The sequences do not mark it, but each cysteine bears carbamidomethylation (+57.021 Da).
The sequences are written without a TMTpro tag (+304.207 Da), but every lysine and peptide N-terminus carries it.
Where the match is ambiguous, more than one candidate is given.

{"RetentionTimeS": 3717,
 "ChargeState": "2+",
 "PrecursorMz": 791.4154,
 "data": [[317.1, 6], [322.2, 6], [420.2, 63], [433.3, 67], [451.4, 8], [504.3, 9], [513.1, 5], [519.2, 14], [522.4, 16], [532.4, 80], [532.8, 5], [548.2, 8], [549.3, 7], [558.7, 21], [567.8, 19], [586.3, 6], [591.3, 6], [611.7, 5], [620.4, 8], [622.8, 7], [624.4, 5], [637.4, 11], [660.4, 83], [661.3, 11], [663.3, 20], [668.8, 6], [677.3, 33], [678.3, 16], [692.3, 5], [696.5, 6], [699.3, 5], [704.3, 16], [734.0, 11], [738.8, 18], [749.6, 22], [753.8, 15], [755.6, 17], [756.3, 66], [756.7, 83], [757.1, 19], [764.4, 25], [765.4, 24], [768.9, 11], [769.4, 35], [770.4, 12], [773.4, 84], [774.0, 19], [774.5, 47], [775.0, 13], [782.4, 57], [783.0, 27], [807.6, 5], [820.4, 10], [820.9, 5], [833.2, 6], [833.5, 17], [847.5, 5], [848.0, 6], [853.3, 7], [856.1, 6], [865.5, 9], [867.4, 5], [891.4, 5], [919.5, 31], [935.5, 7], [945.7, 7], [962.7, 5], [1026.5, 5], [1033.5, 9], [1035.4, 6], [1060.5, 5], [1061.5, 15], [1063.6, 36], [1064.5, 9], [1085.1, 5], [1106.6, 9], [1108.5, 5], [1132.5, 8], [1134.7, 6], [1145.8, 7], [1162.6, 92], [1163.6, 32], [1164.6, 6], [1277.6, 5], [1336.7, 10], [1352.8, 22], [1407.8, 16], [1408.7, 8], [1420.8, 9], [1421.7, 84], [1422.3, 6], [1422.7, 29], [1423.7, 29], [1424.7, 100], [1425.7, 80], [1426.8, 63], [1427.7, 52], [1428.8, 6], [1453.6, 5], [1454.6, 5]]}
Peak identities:
- 317.1: y3 +AAR
- 663.3: y6 +NTM
- 833.5: y8 +AV
- 962.7: y9 +E
- 1063.6: y10 +T
- 532.4: y10^2
- 1162.6: y11 +V
- 420.2: b1 +D
- 519.2: b2 +V
- 620.4: b3 +T
- 749.6: b4 +E
- 820.4: b5 +A
- 919.5: b6 +V
- 1033.5: b7 +N
- 1134.7: b8 +T
- 1336.7: b10 +MA
- 1407.8: b11 +A
- 1106.6: a8
- 782.4: precursor-H2O^2
- 1064.5: y10+i
- 1163.6: y11+i
- 1408.7: b11+i
Sequence: DVTEAVNTMAAR, 0.99
Elemental formula: C59[13C]7H113N17[15N]2O23S
Calculated mass: 1580.8153 Da
Precursor error: +0.6 ppm
Explained intensity: 27%
Protein: Circadian input-output histidine kinase CikA (KY5_2675, A0A291Q895)
Measured neutral mass: 1580.816 Da

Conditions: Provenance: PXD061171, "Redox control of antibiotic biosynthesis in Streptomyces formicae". Species: Streptomyces formicae. Recorded for this sample: material: whole-cell biomass; medium: SFM agar; time: 5 days growth. Proteins were proteolysed with trypsin. Fragmentation by CID; spectra measured on Orbitrap Eclipse. Fragment m/z values are accurate only to about 0.5.